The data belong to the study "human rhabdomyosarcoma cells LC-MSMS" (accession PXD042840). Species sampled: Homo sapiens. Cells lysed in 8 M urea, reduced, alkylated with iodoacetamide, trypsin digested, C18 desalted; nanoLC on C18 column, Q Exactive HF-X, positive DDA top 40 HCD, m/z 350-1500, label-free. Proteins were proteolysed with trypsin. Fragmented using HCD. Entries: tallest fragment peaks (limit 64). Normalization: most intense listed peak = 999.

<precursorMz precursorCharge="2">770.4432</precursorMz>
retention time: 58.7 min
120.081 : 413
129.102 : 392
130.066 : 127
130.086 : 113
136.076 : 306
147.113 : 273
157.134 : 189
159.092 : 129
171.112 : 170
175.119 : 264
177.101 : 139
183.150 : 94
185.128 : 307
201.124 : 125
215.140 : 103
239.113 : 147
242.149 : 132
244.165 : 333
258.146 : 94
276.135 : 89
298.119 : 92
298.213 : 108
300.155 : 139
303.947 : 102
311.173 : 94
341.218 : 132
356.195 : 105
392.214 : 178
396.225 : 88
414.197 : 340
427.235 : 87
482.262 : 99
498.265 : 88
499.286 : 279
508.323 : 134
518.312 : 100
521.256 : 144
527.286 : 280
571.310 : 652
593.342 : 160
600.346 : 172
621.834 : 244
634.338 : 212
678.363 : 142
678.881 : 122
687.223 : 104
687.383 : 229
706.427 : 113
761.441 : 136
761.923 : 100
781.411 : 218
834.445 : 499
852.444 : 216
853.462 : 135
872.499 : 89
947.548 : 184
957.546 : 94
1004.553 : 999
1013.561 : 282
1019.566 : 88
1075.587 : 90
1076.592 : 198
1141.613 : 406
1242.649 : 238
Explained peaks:
1004.553 → y10
571.310 → y11(2+)
834.445 → y8
120.081 → immonium F
1141.613 → y11
185.128 → b2
175.119 → y1
621.834 → y12(2+)
1242.649 → y12
687.383 → y7
1076.592 → b11-H2O
157.134 → a2
600.346 → y6
171.112 → int GI
593.342 → b6
239.113 → int TH
201.124 → int IS
706.427 → b7
298.213 → b3
215.140 → int LT
761.923 → prec-NH3(2+)
518.312 → b5-H2O
Suggested sequence: AILTHGIFSGPAISR, 0.90
Modifications: none
Theoretical neutral mass: 1538.8569 Da
Error: +9.7 ppm
Matched intensity: 47%
Bonds covered: 9 of 14
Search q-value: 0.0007
Observed mass: 1538.872 Da
Stretches of unproven order: A1-I2, G10-S14